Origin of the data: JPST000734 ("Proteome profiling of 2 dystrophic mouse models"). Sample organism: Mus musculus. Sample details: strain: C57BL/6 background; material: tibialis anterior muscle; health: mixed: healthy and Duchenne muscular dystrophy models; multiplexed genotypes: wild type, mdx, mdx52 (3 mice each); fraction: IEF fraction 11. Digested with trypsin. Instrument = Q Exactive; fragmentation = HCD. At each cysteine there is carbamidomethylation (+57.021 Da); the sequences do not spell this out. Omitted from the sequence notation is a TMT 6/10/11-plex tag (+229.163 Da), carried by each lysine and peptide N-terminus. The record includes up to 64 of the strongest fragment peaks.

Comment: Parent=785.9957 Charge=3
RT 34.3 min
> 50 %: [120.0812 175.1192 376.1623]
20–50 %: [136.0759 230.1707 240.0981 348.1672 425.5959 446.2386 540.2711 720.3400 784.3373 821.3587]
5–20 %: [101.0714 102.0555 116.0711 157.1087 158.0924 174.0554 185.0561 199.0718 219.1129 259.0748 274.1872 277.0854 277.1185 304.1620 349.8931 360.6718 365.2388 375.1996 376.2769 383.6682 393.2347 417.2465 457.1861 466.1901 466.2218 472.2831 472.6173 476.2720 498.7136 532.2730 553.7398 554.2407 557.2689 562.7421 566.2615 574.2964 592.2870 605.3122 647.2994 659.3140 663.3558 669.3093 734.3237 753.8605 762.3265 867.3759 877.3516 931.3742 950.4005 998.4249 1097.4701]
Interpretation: YM(+15.99)EDM(+15.99)EQAFESCQAAER - 0.99
Modified residues: oxidation on M2 and oxidation on M5 | Formula: C93[13C]4H147N24[15N]O37S3 | Error: -0.2 ppm | Explained intensity: 62% | Backbone bonds with an ion: 14 of 16 | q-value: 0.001 | From protein: Protein kinase C and casein kinase II substrate protein 3 (Pacsin3, Q99JB8) | Residues: 220-236 | Species: Mus musculus | Observed mass: 2354.965 Da | Order not fixed by the main ion series: E6-A8
Assigned peaks: 101.07 = imm(Q), 102.06 = imm(E), 120.08 = imm(F), 136.08 = imm(Y), 157.11 = y1-H2O, 158.09 = y1-NH3, 175.12 = y1, 219.11 = internal-AF, 230.17 = cleaved tag, 259.07 = internal-M(+15.99)E-H2O, 277.09 = internal-M(+15.99)E, 277.12 = internal-FE, 304.16 = y2, 365.24 = a1, 375.20 = y3, 393.23 = b1, 446.24 = y4, 476.27 = b2-CH4SO, 540.27 = b2, 557.27 = y5-NH3, 574.30 = y5, 605.31 = b3-CH4SO, 669.31 = b3, 720.34 = b4-CH4SO, 734.32 = y6, 784.34 = b4, 821.36 = y7, 867.38 = b5-CH4SO, 931.37 = b5, 950.40 = y8, 1097.47 = y9